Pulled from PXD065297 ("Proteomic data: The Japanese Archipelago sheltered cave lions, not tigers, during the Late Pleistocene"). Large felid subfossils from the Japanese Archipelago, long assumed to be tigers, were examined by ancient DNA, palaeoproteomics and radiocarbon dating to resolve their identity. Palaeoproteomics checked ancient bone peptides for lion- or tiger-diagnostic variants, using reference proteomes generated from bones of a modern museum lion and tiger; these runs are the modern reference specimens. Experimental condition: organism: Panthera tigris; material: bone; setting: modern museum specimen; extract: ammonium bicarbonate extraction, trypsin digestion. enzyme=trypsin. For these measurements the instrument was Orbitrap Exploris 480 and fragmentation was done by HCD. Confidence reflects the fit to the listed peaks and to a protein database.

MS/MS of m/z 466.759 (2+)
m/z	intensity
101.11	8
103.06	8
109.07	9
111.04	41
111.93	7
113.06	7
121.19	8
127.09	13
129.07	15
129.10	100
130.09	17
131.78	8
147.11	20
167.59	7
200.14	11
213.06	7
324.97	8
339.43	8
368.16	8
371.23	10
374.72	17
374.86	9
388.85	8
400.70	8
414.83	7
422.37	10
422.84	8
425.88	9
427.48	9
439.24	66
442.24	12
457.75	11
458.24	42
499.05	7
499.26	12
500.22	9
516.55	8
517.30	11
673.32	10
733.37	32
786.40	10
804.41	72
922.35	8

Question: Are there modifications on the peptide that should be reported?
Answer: None.

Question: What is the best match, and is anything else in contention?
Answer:
1) KATDEQLK - 99%

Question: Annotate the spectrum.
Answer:
101.11  a1
129.10  y1-H2O
130.09  y1-NH3
147.11  y1
200.14  b2
371.23  y3-NH3
457.75  parent-H2O^2+
458.24  parent-NH3^2+
517.30  y4
673.32  b6
733.37  y6
786.40  b7
804.41  y7

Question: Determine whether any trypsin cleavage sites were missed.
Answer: 1, located after K1.

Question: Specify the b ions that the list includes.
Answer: b2, b6 and b7.